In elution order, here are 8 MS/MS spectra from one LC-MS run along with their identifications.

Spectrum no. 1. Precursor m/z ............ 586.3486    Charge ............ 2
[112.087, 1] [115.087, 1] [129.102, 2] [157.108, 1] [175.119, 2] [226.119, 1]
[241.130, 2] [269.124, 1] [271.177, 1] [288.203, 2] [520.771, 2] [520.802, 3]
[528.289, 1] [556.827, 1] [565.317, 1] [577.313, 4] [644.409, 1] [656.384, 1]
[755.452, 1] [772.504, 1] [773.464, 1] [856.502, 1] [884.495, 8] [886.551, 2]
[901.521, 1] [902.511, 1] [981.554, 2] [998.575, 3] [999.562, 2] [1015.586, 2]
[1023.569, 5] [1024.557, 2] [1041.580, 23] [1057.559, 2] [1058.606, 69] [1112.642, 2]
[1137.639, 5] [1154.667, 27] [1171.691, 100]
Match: RENKKVERL
Match probability: 0.90
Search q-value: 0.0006
Ions assigned: y2 at 288.203; y5 at 644.409; y6 at 772.504; y7 at 886.551; y8 at 1015.586; b4 at 528.289; b5 at 656.384; b6 at 755.452; b7 at 884.495; b8++ at 520.802; y2-NH3 at 271.177; b2-NH3 at 269.124; b8-NH3 at 1023.569; a7 at 856.502; precursor at 1171.691; imm. R-NH3 at 112.087

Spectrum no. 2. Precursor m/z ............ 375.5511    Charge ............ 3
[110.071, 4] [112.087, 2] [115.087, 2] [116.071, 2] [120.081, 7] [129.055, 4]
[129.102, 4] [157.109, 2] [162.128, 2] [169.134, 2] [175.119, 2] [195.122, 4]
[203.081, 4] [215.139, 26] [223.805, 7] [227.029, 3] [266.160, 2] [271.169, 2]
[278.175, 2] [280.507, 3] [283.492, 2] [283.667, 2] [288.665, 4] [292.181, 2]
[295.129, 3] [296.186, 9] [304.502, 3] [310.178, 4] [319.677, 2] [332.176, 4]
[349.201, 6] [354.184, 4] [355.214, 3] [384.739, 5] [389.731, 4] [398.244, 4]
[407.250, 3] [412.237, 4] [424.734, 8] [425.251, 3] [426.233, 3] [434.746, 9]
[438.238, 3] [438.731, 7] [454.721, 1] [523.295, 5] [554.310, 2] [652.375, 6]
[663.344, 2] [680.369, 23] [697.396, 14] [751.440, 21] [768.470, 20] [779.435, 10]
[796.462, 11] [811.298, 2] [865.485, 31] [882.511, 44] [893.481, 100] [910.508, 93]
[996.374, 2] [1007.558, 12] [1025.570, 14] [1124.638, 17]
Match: RRNRNVNPV
Match probability: 0.99
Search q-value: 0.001
Ions assigned: y2 at 215.139; b2++ at 157.109; b4++ at 292.181; b5 at 697.396; b5++ at 349.201; b6 at 796.462; b7 at 910.508; b8 at 1007.558; b2-NH3 at 296.186; b4-NH3++ at 283.667; b5-NH3 at 680.369; b6-NH3 at 779.435; b6-H2O++ at 389.731; b7-NH3 at 893.481; a6 at 768.470; a7 at 882.511; precursor at 1124.638; imm. R-NH3 at 112.087

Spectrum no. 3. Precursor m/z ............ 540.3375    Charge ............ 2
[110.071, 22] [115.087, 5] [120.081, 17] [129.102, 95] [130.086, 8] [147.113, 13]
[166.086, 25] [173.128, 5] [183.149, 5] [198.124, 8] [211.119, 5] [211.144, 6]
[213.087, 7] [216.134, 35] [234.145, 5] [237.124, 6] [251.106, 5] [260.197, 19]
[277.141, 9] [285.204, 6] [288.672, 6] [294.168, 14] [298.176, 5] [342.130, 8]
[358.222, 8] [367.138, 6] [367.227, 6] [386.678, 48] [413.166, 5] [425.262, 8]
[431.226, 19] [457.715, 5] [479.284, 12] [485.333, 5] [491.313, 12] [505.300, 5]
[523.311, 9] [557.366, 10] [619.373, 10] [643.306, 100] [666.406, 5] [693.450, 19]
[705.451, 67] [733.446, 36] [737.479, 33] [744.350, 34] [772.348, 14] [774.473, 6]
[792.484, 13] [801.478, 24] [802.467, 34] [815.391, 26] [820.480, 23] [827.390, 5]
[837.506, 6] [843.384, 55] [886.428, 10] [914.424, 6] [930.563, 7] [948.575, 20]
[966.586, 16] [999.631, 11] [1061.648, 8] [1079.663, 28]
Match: KRHTPLSKL
Match probability: 0.99
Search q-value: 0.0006
Ions assigned: y2 at 260.197; y5 at 557.366; b2 at 285.204; b4 at 523.311; b6 at 733.446; b6++ at 367.227; b7 at 820.480; b8 at 948.575; b4-H2O at 505.300; b6-H2O++ at 358.222; b7-H2O at 802.467; b8-H2O at 930.563; a6 at 705.451; a7 at 792.484; precursor at 1079.663; imm. H at 110.071
Likely also present: HRHPDEAAF/2 at m/z 540.25, with y1 at 166.086; y2 at 237.124; b2 at 294.168; b3 at 431.226; b5 at 643.306; b6 at 772.348; b7 at 843.384; b8 at 914.424

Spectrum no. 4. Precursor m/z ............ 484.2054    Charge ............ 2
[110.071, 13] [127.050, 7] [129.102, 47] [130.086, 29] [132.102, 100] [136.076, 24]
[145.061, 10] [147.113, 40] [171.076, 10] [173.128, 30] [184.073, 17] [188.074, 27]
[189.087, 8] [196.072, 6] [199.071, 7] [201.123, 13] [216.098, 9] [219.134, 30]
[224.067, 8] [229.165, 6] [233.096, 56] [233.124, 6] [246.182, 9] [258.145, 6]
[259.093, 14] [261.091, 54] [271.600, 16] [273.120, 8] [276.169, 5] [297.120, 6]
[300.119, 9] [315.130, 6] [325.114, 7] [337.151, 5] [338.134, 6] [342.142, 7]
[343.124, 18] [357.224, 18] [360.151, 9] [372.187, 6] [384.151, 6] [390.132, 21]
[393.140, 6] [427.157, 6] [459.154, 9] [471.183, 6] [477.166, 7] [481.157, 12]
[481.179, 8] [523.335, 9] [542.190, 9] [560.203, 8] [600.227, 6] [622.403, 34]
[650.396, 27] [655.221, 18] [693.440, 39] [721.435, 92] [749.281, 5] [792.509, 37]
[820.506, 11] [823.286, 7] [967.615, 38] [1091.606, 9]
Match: MEESTNGSL
Match probability: 0.99
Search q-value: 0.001
Ions assigned: y1 at 132.102; y2 at 219.134; b2 at 261.091; b3 at 390.132; b4 at 477.166; b7 at 749.281; y2-H2O at 201.123; y3-H2O at 258.145; y4-H2O at 372.187; b4-H2O at 459.154; b5-H2O at 560.203; a2 at 233.096; internal TNG at 273.120; internal STNG at 360.151

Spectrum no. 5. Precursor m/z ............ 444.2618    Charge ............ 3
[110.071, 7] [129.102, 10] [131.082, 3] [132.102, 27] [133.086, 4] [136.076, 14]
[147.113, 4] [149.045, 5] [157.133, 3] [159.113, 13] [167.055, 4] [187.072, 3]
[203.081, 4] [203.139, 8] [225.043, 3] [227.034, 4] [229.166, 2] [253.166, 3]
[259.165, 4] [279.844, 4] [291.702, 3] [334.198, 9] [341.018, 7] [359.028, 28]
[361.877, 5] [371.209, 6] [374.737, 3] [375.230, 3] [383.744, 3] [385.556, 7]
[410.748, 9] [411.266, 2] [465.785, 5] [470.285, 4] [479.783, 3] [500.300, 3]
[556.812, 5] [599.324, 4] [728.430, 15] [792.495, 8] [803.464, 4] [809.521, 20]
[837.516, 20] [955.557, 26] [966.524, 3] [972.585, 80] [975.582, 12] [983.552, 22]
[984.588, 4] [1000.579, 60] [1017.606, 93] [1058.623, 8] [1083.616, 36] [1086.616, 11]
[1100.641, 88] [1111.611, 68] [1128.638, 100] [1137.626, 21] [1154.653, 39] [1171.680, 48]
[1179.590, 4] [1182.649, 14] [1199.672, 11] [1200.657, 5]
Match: IRRRPSAYQAL
Match probability: 0.99
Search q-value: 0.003
Ions assigned: y1 at 132.102; y2 at 203.139; b4++ at 291.702; b6++ at 383.744; b7 at 837.516; b8 at 1000.579; b9 at 1128.638; b10 at 1199.672; y10-NH3 at 1200.657; b2-NH3 at 253.166; b6-H2O++ at 374.737; b6-NH3++ at 375.230; b7-NH3++ at 410.748; b8-NH3 at 983.552; b9-NH3 at 1111.611; b10-NH3 at 1182.649; a7 at 809.521; a8 at 972.585; a9 at 1100.641; a10 at 1171.680; imm. Y at 136.076

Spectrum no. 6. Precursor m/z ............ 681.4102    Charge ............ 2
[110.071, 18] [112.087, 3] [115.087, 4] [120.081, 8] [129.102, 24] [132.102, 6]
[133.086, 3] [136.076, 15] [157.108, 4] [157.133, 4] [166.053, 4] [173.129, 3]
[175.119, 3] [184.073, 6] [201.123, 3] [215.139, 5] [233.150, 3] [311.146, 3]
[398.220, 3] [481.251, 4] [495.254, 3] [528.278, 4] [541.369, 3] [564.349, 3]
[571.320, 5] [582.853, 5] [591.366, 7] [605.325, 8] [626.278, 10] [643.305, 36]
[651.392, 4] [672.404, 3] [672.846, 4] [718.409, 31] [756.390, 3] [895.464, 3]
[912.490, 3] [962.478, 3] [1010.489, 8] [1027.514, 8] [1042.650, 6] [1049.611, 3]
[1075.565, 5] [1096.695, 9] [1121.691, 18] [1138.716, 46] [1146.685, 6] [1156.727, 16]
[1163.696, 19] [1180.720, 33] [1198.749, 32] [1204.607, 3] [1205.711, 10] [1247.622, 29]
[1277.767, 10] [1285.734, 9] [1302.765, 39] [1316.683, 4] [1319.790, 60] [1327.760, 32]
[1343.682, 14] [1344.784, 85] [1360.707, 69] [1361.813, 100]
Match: RRRLSELLRY
Match probability: 0.90
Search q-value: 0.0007
Ions assigned: y4 at 564.349; y8 at 1049.611; y9 at 1205.711; b9 at 1180.720; b9-NH3 at 1163.696; precursor-H2O++ at 672.404; precursor at 1361.813; imm. R-NH3 at 112.087; imm. Y at 136.076

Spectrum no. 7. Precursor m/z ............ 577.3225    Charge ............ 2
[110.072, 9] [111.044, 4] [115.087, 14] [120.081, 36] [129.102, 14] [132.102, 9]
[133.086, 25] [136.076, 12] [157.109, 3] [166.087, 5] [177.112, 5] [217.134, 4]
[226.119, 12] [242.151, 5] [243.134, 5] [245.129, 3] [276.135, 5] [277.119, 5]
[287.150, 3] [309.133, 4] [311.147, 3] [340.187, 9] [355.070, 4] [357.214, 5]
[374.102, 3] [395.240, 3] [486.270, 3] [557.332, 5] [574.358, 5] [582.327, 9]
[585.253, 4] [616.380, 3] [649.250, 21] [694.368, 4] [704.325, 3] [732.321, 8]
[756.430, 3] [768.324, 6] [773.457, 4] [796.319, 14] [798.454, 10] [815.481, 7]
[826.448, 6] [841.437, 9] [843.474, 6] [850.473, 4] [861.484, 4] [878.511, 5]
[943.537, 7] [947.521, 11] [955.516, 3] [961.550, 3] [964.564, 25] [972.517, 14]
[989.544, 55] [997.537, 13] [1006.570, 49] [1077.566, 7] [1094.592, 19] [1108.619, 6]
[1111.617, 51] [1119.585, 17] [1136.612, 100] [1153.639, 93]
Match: RRFRPFQF
Match probability: 0.90
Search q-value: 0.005
Ions assigned: y1 at 166.087; y5 at 694.368; y6 at 841.437; y7 at 997.537; b4 at 616.380; y2-H2O at 276.135; y2-NH3 at 277.119; b6-NH3 at 843.474; b7-NH3++ at 486.270; precursor at 1153.639; imm. F at 120.081

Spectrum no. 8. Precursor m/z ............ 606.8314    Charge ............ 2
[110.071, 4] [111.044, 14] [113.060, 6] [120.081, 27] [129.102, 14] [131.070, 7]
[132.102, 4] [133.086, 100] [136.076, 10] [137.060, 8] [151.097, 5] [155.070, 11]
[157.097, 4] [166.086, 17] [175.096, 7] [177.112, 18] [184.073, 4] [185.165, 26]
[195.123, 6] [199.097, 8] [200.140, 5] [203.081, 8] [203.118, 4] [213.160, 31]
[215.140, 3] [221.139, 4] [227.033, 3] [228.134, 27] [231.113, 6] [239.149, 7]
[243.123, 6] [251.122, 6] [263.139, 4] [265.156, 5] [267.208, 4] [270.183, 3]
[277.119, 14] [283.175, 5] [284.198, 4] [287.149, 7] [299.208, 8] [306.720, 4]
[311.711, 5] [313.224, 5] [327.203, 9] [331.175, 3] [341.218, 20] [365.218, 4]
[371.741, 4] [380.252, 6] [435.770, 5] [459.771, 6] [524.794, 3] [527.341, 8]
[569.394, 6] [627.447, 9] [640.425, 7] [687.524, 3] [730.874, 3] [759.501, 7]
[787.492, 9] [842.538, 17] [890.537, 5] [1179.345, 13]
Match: KRNKIFMEF
Match probability: 0.90
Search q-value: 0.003
Ions assigned: y1 at 166.086; b4 at 527.341; b5 at 640.425; b6 at 787.492; b7++ at 459.771; y2-H2O at 277.119; b5-H2O++ at 311.711; a6 at 759.501; imm. F at 120.081

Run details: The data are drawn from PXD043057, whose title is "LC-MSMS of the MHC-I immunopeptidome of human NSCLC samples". Origin (species): Homo sapiens. Recorded for this sample: material: lung tumor tissue; clinical group: non-small cell lung carcinoma; extract: MHC class I immunoprecipitation (W6/32), eluted peptides. Digestion enzyme: none used. The instrument used was orbitrap.